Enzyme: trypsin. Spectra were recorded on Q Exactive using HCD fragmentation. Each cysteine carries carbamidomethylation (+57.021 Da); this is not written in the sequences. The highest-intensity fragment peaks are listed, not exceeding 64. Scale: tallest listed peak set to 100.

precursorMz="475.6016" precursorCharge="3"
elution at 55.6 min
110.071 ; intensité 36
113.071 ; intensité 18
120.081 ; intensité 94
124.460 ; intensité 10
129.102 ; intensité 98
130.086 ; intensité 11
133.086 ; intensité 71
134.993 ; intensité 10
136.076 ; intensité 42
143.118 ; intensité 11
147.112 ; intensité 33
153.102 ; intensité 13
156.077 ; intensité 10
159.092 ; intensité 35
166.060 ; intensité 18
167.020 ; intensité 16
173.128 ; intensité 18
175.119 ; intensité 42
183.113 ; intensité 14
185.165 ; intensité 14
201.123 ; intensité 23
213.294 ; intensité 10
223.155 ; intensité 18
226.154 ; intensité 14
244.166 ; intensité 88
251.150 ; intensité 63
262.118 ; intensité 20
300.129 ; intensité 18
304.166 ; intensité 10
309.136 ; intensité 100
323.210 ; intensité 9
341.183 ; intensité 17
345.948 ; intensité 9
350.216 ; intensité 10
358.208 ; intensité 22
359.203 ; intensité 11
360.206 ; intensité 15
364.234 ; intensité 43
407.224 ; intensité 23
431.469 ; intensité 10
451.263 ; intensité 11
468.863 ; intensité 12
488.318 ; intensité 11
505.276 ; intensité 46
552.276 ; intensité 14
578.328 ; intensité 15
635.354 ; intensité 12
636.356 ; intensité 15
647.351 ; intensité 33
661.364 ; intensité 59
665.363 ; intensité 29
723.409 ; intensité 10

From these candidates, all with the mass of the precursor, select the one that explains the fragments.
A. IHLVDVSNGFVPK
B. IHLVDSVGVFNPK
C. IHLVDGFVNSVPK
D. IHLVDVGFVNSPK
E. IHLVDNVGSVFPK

Which one? B, IHLVDSVGVFNPK. Counting the matched b and y ions gives 6 for A, 9 for B, 6 for C, 5 for D and 5 for E.

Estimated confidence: near certain
Marked peaks: 129.102 [y1-H2O], 120.081 [Imm-F], 244.166 [y2], 251.150 [b2], 661.364 [y6], 505.276 [y4], 364.234 [b3], 110.071 [Imm-H], 647.351 [b6-H2O], 147.112 [y1], 665.363 [b6], 358.208 [y3], 262.118 [int FN], 223.155 [a2], 341.183 [y3-NH3], 578.328 [b5], 226.154 [y2-H2O], 130.086 [y1-NH3], 304.166 [int GVF], 350.216 [int HLV]